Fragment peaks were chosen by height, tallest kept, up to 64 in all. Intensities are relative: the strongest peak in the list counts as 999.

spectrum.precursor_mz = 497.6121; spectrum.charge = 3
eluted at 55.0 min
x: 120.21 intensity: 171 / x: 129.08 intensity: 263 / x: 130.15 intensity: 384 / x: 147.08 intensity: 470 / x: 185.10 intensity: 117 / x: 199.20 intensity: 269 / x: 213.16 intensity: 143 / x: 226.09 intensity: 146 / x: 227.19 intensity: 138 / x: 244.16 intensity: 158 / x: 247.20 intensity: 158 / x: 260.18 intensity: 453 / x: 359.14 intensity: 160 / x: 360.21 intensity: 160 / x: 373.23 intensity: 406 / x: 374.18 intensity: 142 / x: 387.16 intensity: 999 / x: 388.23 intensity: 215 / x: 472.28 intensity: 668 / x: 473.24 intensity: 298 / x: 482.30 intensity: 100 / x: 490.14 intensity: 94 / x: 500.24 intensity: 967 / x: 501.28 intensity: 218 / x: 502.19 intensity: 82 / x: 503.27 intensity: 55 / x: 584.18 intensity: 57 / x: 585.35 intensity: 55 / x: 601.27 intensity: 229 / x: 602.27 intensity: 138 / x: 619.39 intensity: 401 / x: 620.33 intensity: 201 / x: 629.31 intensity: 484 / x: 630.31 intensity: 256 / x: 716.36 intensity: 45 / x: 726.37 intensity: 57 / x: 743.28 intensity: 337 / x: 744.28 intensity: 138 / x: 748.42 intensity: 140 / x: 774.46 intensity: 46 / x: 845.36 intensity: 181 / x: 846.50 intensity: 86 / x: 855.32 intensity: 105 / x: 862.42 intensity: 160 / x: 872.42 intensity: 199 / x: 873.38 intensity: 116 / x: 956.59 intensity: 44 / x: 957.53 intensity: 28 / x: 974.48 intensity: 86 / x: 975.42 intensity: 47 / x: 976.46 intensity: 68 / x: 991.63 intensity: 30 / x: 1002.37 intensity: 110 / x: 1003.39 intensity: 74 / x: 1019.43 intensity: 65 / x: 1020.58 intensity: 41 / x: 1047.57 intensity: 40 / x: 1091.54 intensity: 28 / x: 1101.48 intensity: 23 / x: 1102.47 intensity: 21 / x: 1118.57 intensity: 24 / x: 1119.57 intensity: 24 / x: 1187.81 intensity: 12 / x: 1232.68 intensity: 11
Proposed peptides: {"RTELENEFVLLK": "99%"}
PTMs: none
Precursor mass error: +0.3 ppm
Bond coverage: 9 of 11
Measured neutral mass: 1489.814 Da
Residues the ladder does not order: R1-E3
Assignments:
x: 120.21 intensity: 171 ion: none / x: 129.08 intensity: 263 ion: a1 or y1-H2O / x: 130.15 intensity: 384 ion: none / x: 147.08 intensity: 470 ion: y1 / x: 185.10 intensity: 117 ion: none / x: 199.20 intensity: 269 ion: none / x: 213.16 intensity: 143 ion: none / x: 226.09 intensity: 146 ion: none / x: 227.19 intensity: 138 ion: none / x: 244.16 intensity: 158 ion: none / x: 247.20 intensity: 158 ion: none / x: 260.18 intensity: 453 ion: y2 / x: 359.14 intensity: 160 ion: a3 / x: 360.21 intensity: 160 ion: none / x: 373.23 intensity: 406 ion: y3 / x: 374.18 intensity: 142 ion: y3+i / x: 387.16 intensity: 999 ion: b3 / x: 388.23 intensity: 215 ion: b3+i / x: 472.28 intensity: 668 ion: y4 / x: 473.24 intensity: 298 ion: none / x: 482.30 intensity: 100 ion: b4-H2O / x: 490.14 intensity: 94 ion: none / x: 500.24 intensity: 967 ion: b4 / x: 501.28 intensity: 218 ion: b4+i / x: 502.19 intensity: 82 ion: none / x: 503.27 intensity: 55 ion: none / x: 584.18 intensity: 57 ion: none / x: 585.35 intensity: 55 ion: none / x: 601.27 intensity: 229 ion: a5 / x: 602.27 intensity: 138 ion: none / x: 619.39 intensity: 401 ion: y5 / x: 620.33 intensity: 201 ion: y5+i / x: 629.31 intensity: 484 ion: b5 / x: 630.31 intensity: 256 ion: b5+i / x: 716.36 intensity: 45 ion: none / x: 726.37 intensity: 57 ion: b6-NH3 / x: 743.28 intensity: 337 ion: b6 / x: 744.28 intensity: 138 ion: b6+i / x: 748.42 intensity: 140 ion: y6 / x: 774.46 intensity: 46 ion: none / x: 845.36 intensity: 181 ion: none / x: 846.50 intensity: 86 ion: none / x: 855.32 intensity: 105 ion: b7-NH3 / x: 862.42 intensity: 160 ion: y7 / x: 872.42 intensity: 199 ion: b7 / x: 873.38 intensity: 116 ion: b7+i / x: 956.59 intensity: 44 ion: none / x: 957.53 intensity: 28 ion: none / x: 974.48 intensity: 86 ion: y8-NH3 / x: 975.42 intensity: 47 ion: y8-NH3+i / x: 976.46 intensity: 68 ion: none / x: 991.63 intensity: 30 ion: y8 / x: 1002.37 intensity: 110 ion: none / x: 1003.39 intensity: 74 ion: none / x: 1019.43 intensity: 65 ion: b8 / x: 1020.58 intensity: 41 ion: b8+i / x: 1047.57 intensity: 40 ion: none / x: 1091.54 intensity: 28 ion: none / x: 1101.48 intensity: 23 ion: b9-NH3 / x: 1102.47 intensity: 21 ion: none / x: 1118.57 intensity: 24 ion: b9 / x: 1119.57 intensity: 24 ion: none / x: 1187.81 intensity: 12 ion: none / x: 1232.68 intensity: 11 ion: none

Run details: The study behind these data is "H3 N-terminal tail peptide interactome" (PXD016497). Sample species: Xenopus laevis. Streptavidin beads carrying biotinylated H3.3 tail peptides incubated with interphase or mitotic egg extracts, washed, on-bead trypsin/LysC digestion, C18 StageTip desalting; RSLCnano nanoLC coupled to an Orbitrap Fusion Tribrid; Sequest HF search (Proteome Discoverer). Experimental condition: material: egg extract; extract: biotinylated H3.3 N-terminal tail peptide pull-down, streptavidin beads. Enzyme: trypsin. Spectra were acquired by HCD fragmentation. Fragments were measured at unit resolution, so match them within 0.5 m/z.